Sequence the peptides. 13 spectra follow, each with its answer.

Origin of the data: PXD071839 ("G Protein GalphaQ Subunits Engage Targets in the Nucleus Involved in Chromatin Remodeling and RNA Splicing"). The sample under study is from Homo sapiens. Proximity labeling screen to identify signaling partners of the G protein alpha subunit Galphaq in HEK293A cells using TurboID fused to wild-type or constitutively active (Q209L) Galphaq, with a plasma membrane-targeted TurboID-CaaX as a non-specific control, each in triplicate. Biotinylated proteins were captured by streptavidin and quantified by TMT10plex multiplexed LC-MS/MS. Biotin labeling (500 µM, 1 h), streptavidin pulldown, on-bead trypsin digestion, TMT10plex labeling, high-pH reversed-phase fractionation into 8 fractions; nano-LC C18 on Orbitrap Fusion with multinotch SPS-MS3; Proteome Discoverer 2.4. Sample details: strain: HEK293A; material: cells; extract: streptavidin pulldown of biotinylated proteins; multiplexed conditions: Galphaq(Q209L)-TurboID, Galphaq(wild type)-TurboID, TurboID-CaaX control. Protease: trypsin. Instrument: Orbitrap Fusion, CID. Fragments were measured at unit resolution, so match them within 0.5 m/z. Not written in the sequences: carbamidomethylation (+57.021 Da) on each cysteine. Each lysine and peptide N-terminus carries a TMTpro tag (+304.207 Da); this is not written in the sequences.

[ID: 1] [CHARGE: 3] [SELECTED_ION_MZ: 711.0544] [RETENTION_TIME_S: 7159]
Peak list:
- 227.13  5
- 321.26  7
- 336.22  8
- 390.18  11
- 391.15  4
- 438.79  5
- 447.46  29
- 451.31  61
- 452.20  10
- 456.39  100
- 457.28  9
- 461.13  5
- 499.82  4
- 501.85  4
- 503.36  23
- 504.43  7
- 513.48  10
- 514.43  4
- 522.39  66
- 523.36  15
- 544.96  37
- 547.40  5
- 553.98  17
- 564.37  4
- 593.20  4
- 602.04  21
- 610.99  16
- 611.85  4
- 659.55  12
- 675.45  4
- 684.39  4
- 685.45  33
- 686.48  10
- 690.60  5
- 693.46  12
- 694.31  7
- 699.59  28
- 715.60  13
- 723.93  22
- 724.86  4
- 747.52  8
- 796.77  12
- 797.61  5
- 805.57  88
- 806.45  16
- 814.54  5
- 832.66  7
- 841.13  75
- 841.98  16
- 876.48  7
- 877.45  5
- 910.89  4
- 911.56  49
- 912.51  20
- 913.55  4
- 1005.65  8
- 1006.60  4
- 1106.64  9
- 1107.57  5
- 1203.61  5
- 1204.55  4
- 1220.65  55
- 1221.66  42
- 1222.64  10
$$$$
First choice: LESLEETNPEYAK 0.99
Modifications: only the fixed ones
Molecular formula: C82[13C]14H153N17[15N]4O32
Calculated mass: 2130.1342 Da
Backbone bonds with an ion: 10 of 12
Protein: Zinc finger protein 318 (ZNF318, Q5VUA4)
Location: 579-591
Protein's organism: Homo sapiens
Order not shown by the fragments: L1-E2, S3-L4
Peak identities: 451.31 (y1); 522.39 (y2); 685.45 (y3); 814.54 (y4); 911.56 (y5); 456.39 (y5^2); 513.48 (y6^2); 547.40 (b2); 747.52 (b4); 876.48 (b5); 1005.65 (b6); 503.36 (b6^2); 1106.64 (b7); 553.98 (b7^2); 1220.65 (b8); 610.99 (b8^2); 659.55 (b9^2); 723.93 (b10^2); 805.57 (b11^2); 841.13 (b12^2); 544.96 (b7-H2O^2); 1203.61 (b8-NH3); 602.04 (b8-H2O^2); 452.20 (y1 13C); 523.36 (y2 13C); 686.48 (y3 13C); 877.45 (b5 13C); 912.51 (y5 13C); 1006.60 (b6 13C); 1107.57 (b7 13C); 1204.55 (b8-NH3 13C); 1221.66 (b8 13C)

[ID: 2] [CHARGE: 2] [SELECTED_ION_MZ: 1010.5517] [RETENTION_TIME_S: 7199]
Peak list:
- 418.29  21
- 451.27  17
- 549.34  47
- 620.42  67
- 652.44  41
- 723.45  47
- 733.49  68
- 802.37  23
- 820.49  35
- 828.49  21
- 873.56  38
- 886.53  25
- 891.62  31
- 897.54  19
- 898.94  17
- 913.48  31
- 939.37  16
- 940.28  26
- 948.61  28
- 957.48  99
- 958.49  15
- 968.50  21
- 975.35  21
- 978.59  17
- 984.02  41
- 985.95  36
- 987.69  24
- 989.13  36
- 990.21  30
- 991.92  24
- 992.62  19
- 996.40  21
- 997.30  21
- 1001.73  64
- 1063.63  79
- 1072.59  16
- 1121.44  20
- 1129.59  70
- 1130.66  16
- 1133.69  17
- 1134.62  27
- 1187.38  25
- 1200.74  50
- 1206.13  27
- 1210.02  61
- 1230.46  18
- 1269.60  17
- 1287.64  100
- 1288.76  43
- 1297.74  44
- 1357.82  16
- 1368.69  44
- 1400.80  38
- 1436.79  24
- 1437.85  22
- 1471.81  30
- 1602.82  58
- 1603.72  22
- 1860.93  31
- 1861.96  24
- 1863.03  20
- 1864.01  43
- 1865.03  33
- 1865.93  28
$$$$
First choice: IMAISAGDAYASNK 0.99
Modifications: only the fixed ones
Molecular formula: C76[13C]14H148N18[15N]4O27S
Calculated mass: 2019.0956 Da
Backbone bonds with an ion: 12 of 13
Protein: Plakophilin-2 (PKP2, Q99959)
Location: 822-835
Protein's organism: Homo sapiens
Order not shown by the fragments: S12-N13
Peak identities: 451.27 (y1); 652.44 (y3); 723.45 (y4); 886.53 (y5); 957.48 (y6); 1072.59 (y7); 1129.59 (y8); 1200.74 (y9); 1287.64 (y10); 1400.80 (y11); 1471.81 (y12); 1602.82 (y13); 418.29 (b1); 549.34 (b2); 620.42 (b3); 733.49 (b4); 820.49 (b5); 891.62 (b6); 948.61 (b7); 1063.63 (b8); 1134.62 (b9); 1297.74 (b10); 1368.69 (b11); 873.56 (b6-H2O); 802.37 (b5-H2O or y13^2); 1001.73 (precursor-H2O^2); 958.49 (y6 13C); 1130.66 (y8 13C); 1288.76 (y10 13C); 1603.72 (y13 13C)

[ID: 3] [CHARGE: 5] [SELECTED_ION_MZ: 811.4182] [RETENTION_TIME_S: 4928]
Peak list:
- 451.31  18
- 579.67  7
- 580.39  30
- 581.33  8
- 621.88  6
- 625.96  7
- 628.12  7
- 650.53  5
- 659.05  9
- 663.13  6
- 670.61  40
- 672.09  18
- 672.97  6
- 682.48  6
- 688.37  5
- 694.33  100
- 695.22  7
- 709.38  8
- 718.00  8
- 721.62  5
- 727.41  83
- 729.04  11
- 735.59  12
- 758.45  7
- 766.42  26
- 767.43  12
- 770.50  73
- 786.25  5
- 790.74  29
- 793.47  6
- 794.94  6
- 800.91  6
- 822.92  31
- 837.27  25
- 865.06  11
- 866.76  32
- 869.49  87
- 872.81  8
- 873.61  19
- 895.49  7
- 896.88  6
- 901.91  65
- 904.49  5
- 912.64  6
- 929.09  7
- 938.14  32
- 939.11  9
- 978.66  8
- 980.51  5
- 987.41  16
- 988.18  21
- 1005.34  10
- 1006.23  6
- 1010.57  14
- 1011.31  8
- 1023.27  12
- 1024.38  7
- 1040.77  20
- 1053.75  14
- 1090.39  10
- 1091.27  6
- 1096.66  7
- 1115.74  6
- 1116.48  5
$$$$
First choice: REQSHAEISPPAESGQAVEECKEEGEEK 0.99
Modifications: only the fixed ones
Molecular formula: C151[13C]21H277N41[15N]6O62S
Calculated mass: 4052.0215 Da
Backbone bonds with an ion: 13 of 27
Protein: A-kinase anchor protein 12 (AKAP12, Q02952)
Location: 245-272
Protein's organism: Homo sapiens
Order not shown by the fragments: R1-S9, P10-S14, G15-Q16, E20-C21
Peak identities: 451.31 (y1); 580.39 (y2); 709.38 (y3); 766.42 (y4); 895.49 (y5); 729.04 (y7^2); 873.61 (y9^2); 938.14 (y10^2); 987.41 (y11^2); 1023.27 (y12^2); 672.09 (b9^2); 912.64 (b14^2); 1005.34 (b16^2); 670.61 (b16^3); 1040.77 (b17^2); 694.33 (b17^3); 1090.39 (b18^2); 727.41 (b18^3); 866.76 (b21^3); 1010.57 (b22^3); 1053.75 (b23^3); 581.33 (y2 13C); 767.43 (y4 13C)

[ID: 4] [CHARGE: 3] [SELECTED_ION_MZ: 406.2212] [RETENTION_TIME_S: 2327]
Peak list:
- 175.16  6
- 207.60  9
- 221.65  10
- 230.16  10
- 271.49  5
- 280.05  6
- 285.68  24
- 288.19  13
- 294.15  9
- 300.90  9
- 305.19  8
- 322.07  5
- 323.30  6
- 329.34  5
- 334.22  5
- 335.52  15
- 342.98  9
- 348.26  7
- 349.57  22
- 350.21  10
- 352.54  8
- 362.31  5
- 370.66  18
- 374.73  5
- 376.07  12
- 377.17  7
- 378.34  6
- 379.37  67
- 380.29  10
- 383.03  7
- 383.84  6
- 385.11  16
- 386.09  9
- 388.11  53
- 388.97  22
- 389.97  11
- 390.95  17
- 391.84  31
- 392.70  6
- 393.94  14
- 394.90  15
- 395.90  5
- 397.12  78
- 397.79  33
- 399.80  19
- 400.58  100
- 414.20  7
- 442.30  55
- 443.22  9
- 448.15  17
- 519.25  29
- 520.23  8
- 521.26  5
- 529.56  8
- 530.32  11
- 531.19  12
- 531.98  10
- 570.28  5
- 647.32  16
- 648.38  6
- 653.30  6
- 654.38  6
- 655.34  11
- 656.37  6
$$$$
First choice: HQQACLR 0.98
Modifications: only the fixed ones
Molecular formula: C44[13C]7H86N16[15N]2O14S
Calculated mass: 1215.6467 Da
Backbone bonds with an ion: 6 of 6
Protein: Pleckstrin homology domain-containing family A member 5 (PLEKHA5, Q9HAU0)
Location: 912-918
Protein's organism: Homo sapiens
Order not shown by the fragments: none
Peak identities: 175.16 (y1); 288.19 (y2); 448.15 (y3); 519.25 (y4); 647.32 (y5); 388.11 (y6^2); 442.30 (b1); 221.65 (b1^2); 570.28 (b2); 285.68 (b2^2); 385.11 (b4^2); 414.20 (a1); 400.58 (precursor-H2O^3); 443.22 (b1 13C); 520.23 (y4 13C); 648.38 (y5 13C)

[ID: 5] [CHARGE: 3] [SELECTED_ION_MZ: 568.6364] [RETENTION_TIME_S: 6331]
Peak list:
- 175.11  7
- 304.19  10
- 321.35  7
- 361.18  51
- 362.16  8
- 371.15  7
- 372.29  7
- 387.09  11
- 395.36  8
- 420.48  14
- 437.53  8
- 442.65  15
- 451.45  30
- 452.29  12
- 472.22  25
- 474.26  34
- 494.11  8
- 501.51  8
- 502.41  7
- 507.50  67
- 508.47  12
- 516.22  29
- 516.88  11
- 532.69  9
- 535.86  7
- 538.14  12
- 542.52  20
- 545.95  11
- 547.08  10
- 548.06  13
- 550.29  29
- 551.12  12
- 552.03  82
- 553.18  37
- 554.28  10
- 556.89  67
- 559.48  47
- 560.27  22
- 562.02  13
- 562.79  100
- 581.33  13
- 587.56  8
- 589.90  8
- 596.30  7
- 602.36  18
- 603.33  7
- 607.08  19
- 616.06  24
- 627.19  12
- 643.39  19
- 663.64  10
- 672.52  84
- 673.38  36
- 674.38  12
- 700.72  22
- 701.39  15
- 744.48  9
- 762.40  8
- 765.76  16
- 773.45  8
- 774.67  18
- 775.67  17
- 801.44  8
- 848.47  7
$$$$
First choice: IYYGTEAQIGER 0.99
Modifications: only the fixed ones
Molecular formula: C70[13C]7H119N17[15N]2O24
Calculated mass: 1702.8851 Da
Backbone bonds with an ion: 9 of 11
Protein: Protein-glutamine gamma-glutamyltransferase K (TGM1, P22735)
Location: 275-286
Protein's organism: Homo sapiens
Order not shown by the fragments: I1-Y2, T5-E6
Peak identities: 175.11 (y1); 304.19 (y2); 361.18 (y3); 474.26 (y4); 602.36 (y5); 581.33 (b2); 744.48 (b3); 801.44 (b4); 516.22 (b6^2); 552.03 (b7^2); 616.06 (b8^2); 672.52 (b9^2); 765.76 (b11^2); 507.50 (b6-H2O^2); 362.16 (y3 13C); 603.33 (y5 13C)

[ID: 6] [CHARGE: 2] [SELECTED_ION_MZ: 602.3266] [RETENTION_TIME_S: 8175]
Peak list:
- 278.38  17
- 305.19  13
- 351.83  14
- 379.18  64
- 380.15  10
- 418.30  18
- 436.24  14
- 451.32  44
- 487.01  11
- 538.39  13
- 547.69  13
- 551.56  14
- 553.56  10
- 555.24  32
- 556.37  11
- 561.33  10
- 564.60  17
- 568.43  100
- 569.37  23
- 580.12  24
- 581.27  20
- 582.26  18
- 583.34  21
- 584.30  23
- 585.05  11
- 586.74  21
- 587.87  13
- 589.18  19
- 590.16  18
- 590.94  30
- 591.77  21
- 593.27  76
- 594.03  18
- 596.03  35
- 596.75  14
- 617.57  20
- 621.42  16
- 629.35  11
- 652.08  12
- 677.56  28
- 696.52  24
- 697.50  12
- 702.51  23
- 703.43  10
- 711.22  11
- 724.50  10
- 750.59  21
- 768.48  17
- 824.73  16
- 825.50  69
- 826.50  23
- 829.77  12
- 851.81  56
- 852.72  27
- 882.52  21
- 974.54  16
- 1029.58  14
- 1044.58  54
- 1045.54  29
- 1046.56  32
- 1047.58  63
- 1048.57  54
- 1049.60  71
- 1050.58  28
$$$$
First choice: MFLEGFR 0.98
Modifications: only the fixed ones
Molecular formula: C50[13C]7H87N11[15N]2O13S
Calculated mass: 1202.6443 Da
Backbone bonds with an ion: 6 of 6
Protein: Brefeldin A-inhibited guanine nucleotide-exchange protein 1 (ARFGEF1, Q9Y6D6)
Location: 783-789
Protein's organism: Homo sapiens
Order not shown by the fragments: none
Peak identities: 379.18 (y3); 621.42 (y5); 768.48 (y6); 436.24 (b1); 583.34 (b2); 696.52 (b3); 825.50 (b4); 882.52 (b5); 1029.58 (b6); 305.19 (y2-NH3); 555.24 (a2); 593.27 (precursor-H2O^2); 380.15 (y3 13C); 697.50 (b3 13C); 826.50 (b4 13C)

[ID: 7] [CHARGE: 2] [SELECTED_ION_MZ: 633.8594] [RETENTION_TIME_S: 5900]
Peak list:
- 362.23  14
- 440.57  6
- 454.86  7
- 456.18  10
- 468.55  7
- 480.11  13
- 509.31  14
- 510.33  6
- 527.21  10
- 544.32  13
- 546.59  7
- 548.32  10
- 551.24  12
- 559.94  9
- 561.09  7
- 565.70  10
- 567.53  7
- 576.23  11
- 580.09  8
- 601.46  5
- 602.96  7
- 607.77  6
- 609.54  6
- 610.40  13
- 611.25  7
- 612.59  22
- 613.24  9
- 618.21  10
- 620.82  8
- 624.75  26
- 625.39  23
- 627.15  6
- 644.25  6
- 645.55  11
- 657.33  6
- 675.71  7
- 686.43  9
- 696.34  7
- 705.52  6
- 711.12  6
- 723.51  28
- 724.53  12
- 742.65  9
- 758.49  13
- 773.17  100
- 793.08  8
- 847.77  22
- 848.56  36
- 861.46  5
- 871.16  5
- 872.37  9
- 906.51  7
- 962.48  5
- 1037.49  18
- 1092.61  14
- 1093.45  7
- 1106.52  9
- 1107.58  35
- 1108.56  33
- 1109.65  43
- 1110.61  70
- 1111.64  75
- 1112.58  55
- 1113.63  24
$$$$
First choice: GFTLPSNAR 0.90
Modifications: only the fixed ones
Molecular formula: C50[13C]7H92N14[15N]2O16
Calculated mass: 1265.7053 Da
Backbone bonds with an ion: 5 of 8
Protein: Centrosomal protein of 131 kDa (CEP131, Q9UPN4)
Location: 135-143
Protein's organism: Homo sapiens
Order not shown by the fragments: P5-A8
Peak identities: 544.32 (y5); 657.33 (y6); 758.49 (y7); 362.23 (b1); 509.31 (b2); 610.40 (b3); 723.51 (b4); 1092.61 (b8); 705.52 (b4-H2O); 624.75 (precursor-H2O^2); 510.33 (b2 13C); 724.53 (b4 13C); 1093.45 (b8 13C)

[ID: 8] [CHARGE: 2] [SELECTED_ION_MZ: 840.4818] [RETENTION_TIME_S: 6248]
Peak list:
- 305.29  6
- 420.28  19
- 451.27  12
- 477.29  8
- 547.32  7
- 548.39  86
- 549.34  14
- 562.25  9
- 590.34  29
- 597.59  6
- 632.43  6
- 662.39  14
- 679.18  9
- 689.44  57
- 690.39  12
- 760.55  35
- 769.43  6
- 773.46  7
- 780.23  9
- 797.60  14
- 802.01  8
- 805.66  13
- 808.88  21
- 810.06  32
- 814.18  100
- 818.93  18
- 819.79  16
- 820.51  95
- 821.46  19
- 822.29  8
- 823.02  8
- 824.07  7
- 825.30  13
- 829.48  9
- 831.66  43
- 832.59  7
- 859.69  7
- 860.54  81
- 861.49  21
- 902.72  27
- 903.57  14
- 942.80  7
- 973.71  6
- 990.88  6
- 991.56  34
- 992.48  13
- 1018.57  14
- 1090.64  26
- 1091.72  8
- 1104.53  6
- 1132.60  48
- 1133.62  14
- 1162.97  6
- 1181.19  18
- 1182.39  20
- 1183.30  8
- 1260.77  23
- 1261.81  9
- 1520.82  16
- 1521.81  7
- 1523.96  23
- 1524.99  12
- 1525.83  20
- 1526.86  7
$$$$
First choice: DGIVMPTNPK 0.99
Modifications: only the fixed ones
Molecular formula: C62[13C]14H128N14[15N]4O21S
Calculated mass: 1678.9573 Da
Backbone bonds with an ion: 8 of 9
Protein: Junctional adhesion molecule A (F11R, Q9Y624)
Location: 169-178
Protein's organism: Homo sapiens
Order not shown by the fragments: P6-T7
Peak identities: 451.27 (y1); 548.39 (y2); 662.39 (y3); 860.54 (y5); 991.56 (y6); 1090.64 (y7); 1260.77 (y9); 420.28 (b1); 477.29 (b2); 590.34 (b3); 689.44 (b4); 820.51 (b5); 1018.57 (b7); 1132.60 (b8); 973.71 (y6-H2O); 562.25 (a3); 1104.53 (a8); 831.66 (precursor-H2O^2); 549.34 (y2 13C); 690.39 (b4 13C); 821.46 (b5 13C); 861.49 (y5 13C); 992.48 (y6 13C); 1091.72 (y7 13C); 1133.62 (b8 13C); 1261.81 (y9 13C)

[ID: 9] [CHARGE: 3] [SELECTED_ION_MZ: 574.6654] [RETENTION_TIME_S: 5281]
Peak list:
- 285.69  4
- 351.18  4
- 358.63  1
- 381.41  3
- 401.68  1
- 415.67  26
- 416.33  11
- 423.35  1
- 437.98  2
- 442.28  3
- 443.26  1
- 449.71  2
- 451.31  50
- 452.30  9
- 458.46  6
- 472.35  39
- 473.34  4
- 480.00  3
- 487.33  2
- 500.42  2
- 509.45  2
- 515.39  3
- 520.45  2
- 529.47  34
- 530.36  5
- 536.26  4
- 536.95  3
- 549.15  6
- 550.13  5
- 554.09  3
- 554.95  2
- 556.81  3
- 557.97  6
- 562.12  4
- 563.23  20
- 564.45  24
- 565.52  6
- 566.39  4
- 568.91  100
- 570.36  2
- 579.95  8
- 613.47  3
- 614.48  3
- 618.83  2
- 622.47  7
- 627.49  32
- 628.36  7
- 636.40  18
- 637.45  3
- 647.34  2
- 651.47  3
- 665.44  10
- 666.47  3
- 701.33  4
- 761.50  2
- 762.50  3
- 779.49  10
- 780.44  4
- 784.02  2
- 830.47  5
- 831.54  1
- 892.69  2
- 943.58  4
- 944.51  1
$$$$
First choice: HQMELNTLK 0.99
Modifications: only the fixed ones
Molecular formula: C63[13C]14H130N16[15N]4O21S
Calculated mass: 1720.9791 Da
Backbone bonds with an ion: 8 of 8
Protein: Centrosomal protein of 131 kDa (CEP131, Q9UPN4)
Location: 851-859
Protein's organism: Homo sapiens
Order not shown by the fragments: none
Peak identities: 451.31 (y1); 564.45 (y2); 665.44 (y3); 779.49 (y4); 892.69 (y5); 442.28 (b1); 570.36 (b2); 701.33 (b3); 830.47 (b4); 415.67 (b4^2); 943.58 (b5); 472.35 (b5^2); 529.47 (b6^2); 579.95 (b7^2); 636.40 (b8^2); 627.49 (b8-H2O^2); 568.91 (precursor-H2O^3); 443.26 (b1 13C); 452.30 (y1 13C); 565.52 (y2 13C); 666.47 (y3 13C); 780.44 (y4 13C); 831.54 (b4 13C); 944.51 (b5 13C)

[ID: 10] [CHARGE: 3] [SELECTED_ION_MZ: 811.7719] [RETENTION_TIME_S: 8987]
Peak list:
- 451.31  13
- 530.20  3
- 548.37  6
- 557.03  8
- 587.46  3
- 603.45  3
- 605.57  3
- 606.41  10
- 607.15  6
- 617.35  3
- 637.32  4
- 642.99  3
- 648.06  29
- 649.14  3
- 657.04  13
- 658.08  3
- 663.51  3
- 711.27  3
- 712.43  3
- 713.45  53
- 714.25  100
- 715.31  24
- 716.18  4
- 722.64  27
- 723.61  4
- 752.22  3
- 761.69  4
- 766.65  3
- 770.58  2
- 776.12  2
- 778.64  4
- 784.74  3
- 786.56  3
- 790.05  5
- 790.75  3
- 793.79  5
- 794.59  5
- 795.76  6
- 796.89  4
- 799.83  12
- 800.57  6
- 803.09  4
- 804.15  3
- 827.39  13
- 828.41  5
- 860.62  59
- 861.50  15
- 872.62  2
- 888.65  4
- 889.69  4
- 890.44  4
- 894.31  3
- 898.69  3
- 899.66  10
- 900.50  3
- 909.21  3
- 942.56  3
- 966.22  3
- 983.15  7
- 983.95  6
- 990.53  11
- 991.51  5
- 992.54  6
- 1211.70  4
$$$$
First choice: GIQPLLDAVTMYLPSPEER 0.90
Modifications: only the fixed ones
Molecular formula: C103[13C]7H178N24[15N]2O33S
Calculated mass: 2432.2946 Da
Backbone bonds with an ion: 9 of 18
Protein: Ribosome-releasing factor 2, mitochondrial (GFM2, Q969S9)
Location: 337-355
Protein's organism: Homo sapiens
Order not shown by the fragments: G1-Q3, P4-A8, P16-R19
Peak identities: 530.20 (y4); 617.35 (y5); 714.25 (y6); 827.39 (y7); 990.53 (y8); 603.45 (b3); 557.03 (b8^2); 1211.70 (b9); 606.41 (b9^2); 657.04 (b10^2); 722.64 (b11^2); 860.62 (b13^2); 648.06 (b10-H2O^2); 713.45 (b11-H2O^2); 715.31 (y6 13C); 828.41 (y7 13C); 991.51 (y8 13C)

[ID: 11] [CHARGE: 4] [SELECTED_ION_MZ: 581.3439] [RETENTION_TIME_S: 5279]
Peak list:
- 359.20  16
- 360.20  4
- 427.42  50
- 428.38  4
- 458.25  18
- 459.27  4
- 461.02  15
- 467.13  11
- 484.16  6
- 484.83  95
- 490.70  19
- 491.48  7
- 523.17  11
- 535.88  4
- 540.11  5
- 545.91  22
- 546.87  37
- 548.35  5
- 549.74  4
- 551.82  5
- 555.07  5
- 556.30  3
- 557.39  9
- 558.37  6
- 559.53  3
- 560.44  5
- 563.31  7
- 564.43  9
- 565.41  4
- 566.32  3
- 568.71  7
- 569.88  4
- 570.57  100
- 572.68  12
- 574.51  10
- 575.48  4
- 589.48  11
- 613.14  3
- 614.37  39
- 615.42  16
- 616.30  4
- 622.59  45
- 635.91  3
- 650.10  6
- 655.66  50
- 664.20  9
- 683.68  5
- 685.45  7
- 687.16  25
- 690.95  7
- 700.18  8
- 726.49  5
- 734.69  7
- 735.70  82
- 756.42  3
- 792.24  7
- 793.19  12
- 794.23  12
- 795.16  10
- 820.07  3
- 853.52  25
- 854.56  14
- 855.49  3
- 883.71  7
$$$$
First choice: KTTTLSGTAPAAGVVPSR 0.99
Modifications: only the fixed ones
Molecular formula: C89[13C]14H178N24[15N]4O31
Calculated mass: 2321.3564 Da
Backbone bonds with an ion: 7 of 17
Protein: Microtubule-associated protein 4 (MAP4, P27816)
Location: 871-888
Protein's organism: Homo sapiens
Order not shown by the fragments: K1-A9, P16-R18
Peak identities: 359.20 (y3); 458.25 (y4); 557.39 (y5); 614.37 (y6); 685.45 (y7); 756.42 (y8); 853.52 (y9); 427.42 (y9^2); 735.70 (b9^2); 360.20 (y3 13C); 459.27 (y4 13C); 615.42 (y6 13C); 854.56 (y9 13C)

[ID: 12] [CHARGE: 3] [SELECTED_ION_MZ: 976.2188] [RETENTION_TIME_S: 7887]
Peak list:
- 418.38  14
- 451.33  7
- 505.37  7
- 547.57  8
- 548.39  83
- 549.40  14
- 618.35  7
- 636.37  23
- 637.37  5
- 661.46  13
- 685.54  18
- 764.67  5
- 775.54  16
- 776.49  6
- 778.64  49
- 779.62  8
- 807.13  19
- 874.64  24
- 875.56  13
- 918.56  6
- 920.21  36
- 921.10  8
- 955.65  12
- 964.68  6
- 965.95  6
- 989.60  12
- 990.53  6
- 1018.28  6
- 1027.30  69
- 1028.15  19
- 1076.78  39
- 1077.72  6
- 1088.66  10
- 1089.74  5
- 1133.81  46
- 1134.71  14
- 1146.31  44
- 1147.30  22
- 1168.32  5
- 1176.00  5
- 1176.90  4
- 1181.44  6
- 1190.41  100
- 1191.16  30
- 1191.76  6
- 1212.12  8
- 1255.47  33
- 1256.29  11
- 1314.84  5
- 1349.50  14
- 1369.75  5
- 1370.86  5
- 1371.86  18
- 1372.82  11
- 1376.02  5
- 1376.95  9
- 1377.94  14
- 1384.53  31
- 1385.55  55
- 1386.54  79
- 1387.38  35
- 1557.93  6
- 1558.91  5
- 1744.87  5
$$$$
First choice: ISMPGFKGEGPEVDVNLPK 0.99
Modifications: only the fixed ones
Molecular formula: C114[13C]21H219N25[15N]6O37S
Calculated mass: 2925.6456 Da
Backbone bonds with an ion: 13 of 18
Protein: Neuroblast differentiation-associated protein AHNAK (AHNAK, Q09666)
Protein's organism: Homo sapiens
Order not shown by the fragments: P4-K7, G8-E9, P11-E12
Peak identities: 451.33 (y1); 548.39 (y2); 661.46 (y3); 775.54 (y4); 874.64 (y5); 989.60 (y6); 1088.66 (y7); 1314.84 (y9); 1371.86 (y10); 1557.93 (y12); 1146.31 (y16^2); 764.67 (y16^3); 1255.47 (y18^2); 418.38 (b1); 505.37 (b2); 636.37 (b3); 1369.75 (b7); 685.54 (b7^2); 778.64 (b9^2); 807.13 (b10^2); 920.21 (b12^2); 1027.30 (b14^2); 1076.78 (b15^2); 1133.81 (b16^2); 1190.41 (b17^2); 618.35 (b3-H2O); 1018.28 (b14-H2O^2); 549.40 (y2 13C); 637.37 (b3 13C); 776.49 (y4 13C); 875.56 (y5 13C); 990.53 (y6 13C); 1089.74 (y7 13C); 1370.86 (b7 13C); 1372.82 (y10 13C); 1558.91 (y12 13C)

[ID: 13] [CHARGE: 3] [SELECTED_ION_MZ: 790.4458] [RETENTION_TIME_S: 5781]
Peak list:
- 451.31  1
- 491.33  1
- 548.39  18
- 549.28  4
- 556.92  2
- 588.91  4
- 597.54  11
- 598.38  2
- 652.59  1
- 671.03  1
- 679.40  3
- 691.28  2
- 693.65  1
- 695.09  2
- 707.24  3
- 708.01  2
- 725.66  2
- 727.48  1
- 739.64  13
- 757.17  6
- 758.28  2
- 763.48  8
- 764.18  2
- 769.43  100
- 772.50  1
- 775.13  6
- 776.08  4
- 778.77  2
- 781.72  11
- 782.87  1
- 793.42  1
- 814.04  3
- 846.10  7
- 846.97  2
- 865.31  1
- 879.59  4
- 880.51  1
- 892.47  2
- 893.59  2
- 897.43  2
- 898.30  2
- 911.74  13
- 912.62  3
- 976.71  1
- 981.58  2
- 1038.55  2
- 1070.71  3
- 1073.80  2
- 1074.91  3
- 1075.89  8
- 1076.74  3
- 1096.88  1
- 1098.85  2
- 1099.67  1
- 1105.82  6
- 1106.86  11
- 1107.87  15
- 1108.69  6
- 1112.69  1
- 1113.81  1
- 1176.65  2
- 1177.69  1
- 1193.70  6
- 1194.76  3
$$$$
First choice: LKMPDM(ox)HVNMPK 0.99
Modifications: oxidation on M6
Molecular formula: C86[13C]21H180N20[15N]6O26S3
Calculated mass: 2368.3251 Da
Backbone bonds with an ion: 5 of 11
Protein: Neuroblast differentiation-associated protein AHNAK (AHNAK, Q09666)
Location: 3281-3292
Protein's organism: Homo sapiens
Order not shown by the fragments: L1-M3, P4-D5, M6-H7, V8-N9, P11-K12
Peak identities: 548.39 (y2); 679.40 (y3); 892.47 (y5); 588.91 (y7^2); 695.09 (y9^2); 1193.70 (b5); 597.54 (b5^2); 739.64 (b7^2); 846.10 (b9^2); 911.74 (b10^2); 549.28 (y2 13C); 893.59 (y5 13C); 1194.76 (b5 13C)